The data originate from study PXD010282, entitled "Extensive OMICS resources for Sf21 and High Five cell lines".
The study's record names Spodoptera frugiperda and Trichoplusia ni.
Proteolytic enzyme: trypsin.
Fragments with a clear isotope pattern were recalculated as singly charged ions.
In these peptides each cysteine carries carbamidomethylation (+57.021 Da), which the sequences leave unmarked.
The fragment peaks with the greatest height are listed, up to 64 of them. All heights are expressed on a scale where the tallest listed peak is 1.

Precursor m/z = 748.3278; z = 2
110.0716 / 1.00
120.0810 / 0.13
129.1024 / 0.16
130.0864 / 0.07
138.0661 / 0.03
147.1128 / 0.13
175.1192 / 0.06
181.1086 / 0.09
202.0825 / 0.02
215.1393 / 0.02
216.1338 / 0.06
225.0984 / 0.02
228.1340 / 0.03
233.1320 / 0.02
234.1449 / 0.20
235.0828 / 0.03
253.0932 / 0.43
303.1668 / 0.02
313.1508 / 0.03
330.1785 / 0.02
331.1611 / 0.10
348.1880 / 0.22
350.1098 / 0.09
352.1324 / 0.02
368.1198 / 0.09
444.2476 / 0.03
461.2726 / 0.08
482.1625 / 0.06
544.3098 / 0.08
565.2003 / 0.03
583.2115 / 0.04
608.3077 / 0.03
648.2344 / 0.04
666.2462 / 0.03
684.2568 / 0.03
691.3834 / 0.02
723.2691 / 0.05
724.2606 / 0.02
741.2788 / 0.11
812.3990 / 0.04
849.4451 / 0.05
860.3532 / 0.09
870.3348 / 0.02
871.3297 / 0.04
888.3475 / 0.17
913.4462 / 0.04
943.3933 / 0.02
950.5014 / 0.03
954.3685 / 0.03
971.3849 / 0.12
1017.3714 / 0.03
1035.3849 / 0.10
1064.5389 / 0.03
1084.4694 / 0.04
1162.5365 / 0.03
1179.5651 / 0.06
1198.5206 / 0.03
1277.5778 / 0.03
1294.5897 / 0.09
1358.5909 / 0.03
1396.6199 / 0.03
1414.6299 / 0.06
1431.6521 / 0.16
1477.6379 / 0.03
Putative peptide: HDDNTTGFM[Oxidation]INSK (99%)
Modified residues: oxidation on M9
Theoretical neutral mass: 1494.6409 Da
Precursor mass error: +0.1 ppm
Matched intensity: 86%
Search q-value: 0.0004
Precursor neutral mass: 1494.641 Da
Stretches of unproven order: none
What each peak is: [(110.0716, "immonium H"), (253.0932, "b2"), (348.1880, "y3"), (234.1449, "y2"), (888.3475, "b8"), (129.1024, "y1-H2O"), (120.0810, "immonium F"), (147.1128, "y1"), (971.3849, "b9-CH4SO"), (741.2788, "b7"), (331.1611, "y3-NH3"), (1035.3849, "b9"), (368.1198, "b3"), (350.1098, "b3-H2O"), (1294.5897, "y12-CH4SO"), (860.3532, "a8"), (544.3098, "y5-CH4SO"), (461.2726, "y4"), (130.0864, "y1-NH3"), (482.1625, "b4"), (1179.5651, "y11-CH4SO"), (216.1338, "y2-H2O"), (849.4451, "y8-CH4SO"), (723.2691, "b7-H2O"), (1084.4694, "b10-CH4SO"), (583.2115, "b5"), (812.3990, "y7"), (913.4462, "y8"), (871.3297, "b8-NH3"), (235.0828, "b2-H2O"), (565.2003, "b5-H2O"), (228.1340, "internal IN"), (1064.5389, "y10-CH4SO"), (608.3077, "y5"), (1358.5909, "y12"), (666.2462, "b6-H2O"), (684.2568, "b6"), (1017.3714, "b9-H2O"), (1198.5206, "b11-CH4SO"), (444.2476, "y4-NH3"), (352.1324, "internal GFM[Oxidation]"), (870.3348, "b8-H2O"), (202.0825, "internal NS"), (225.0984, "a2"), (724.2606, "b7-NH3"), (330.1785, "y3-H2O")]